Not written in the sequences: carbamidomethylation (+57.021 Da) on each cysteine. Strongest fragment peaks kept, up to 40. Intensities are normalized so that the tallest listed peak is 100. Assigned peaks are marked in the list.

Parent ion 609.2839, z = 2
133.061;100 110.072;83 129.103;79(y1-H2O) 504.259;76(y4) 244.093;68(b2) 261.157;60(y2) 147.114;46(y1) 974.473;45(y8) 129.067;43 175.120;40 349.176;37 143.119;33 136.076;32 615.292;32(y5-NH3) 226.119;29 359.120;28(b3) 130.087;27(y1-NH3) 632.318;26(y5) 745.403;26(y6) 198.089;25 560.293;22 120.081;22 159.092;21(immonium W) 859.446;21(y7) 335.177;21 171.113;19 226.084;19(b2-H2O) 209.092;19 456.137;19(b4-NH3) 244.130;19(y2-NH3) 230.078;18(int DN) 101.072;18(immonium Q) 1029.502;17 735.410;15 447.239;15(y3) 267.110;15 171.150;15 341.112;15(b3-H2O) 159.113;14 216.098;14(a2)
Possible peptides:
* N(deam)QDNLQGWNK [likely]
* NQ(deam)DNLQGWNK [unlikely]
The fragments leave the site open.
Protein match: UMP-CMP kinase (CMPK1, P30085)
Location: 97-106
Organism: Homo sapiens
Neutral mass: 1216.553 Da

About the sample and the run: This sample is of Homo sapiens origin. Recorded for this sample: method: Q Exactive, LC-MS/MS. Digestion was done with trypsin. Fragmentation was carried out by HCD.